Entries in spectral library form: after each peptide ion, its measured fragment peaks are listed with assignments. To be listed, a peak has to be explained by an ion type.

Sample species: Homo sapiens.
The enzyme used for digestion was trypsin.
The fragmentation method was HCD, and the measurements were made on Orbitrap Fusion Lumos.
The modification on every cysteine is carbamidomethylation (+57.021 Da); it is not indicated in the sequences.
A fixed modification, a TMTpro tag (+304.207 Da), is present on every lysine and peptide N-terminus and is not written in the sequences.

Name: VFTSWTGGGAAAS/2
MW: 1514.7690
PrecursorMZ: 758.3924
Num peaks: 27
115.087 7 internal AA-CO
120.081 7 imm. F
143.081 12 internal AA
159.076 17 y2-H2O
159.092 57 imm. W
172.072 7 internal GGG
216.098 8 internal TGG
230.113 16 y3-H2O
243.109 11 internal GGGA
273.119 17 internal TGGG
305.214 15 intact tag
376.288 8 a1
404.283 48 b1
551.352 39 b2
634.388 9 b3-H2O
652.399 58 b3
721.421 64 b4-H2O
739.431 100 b4
897.509 36 a5
907.500 37 b5-H2O
925.510 54 b5
1008.547 17 b6-H2O
1026.558 32 b6
1083.579 8 b7
1140.600 8 b8
1197.620 20 b9
1268.660 9 b10
Conf.: confident, 99%